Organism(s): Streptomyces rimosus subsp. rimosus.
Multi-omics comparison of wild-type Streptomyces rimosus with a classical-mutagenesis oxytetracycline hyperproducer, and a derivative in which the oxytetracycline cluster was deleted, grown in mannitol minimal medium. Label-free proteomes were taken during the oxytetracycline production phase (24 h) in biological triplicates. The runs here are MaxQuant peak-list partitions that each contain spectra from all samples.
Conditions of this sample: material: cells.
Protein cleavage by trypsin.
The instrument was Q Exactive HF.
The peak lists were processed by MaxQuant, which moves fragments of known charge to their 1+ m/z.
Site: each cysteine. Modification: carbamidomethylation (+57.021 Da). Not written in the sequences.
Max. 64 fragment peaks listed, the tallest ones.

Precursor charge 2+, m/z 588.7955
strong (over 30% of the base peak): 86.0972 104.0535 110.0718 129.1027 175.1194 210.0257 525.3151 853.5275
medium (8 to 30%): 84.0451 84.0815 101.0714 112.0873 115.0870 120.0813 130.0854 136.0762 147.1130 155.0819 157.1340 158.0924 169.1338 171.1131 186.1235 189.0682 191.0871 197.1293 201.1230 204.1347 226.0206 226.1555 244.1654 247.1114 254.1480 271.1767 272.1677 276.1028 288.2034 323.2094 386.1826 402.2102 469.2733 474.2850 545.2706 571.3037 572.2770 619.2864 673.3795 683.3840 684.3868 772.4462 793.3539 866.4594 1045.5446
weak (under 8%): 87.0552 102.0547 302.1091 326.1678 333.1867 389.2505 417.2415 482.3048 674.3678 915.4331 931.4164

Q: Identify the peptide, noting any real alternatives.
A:
1. MGSEVFHTLR | 0.99

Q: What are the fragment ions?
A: {"84.0451": "Imm-E-H2O", "86.0972": "Imm-L/I", "102.0547": "Imm-E", "104.0535": "Imm-M", "110.0718": "Imm-H", "112.0873": "Imm-R-NH3", "120.0813": "Imm-F", "158.0924": "y1-NH3+", "175.1194": "y1+", "189.0682": "b2+", "271.1767": "y2-NH3+", "276.1028": "b3+", "288.2034": "y2+", "386.1826": "int FHT", "389.2505": "y3+", "673.3795": "y5+", "772.4462": "y6+", "1045.5446": "y9+"}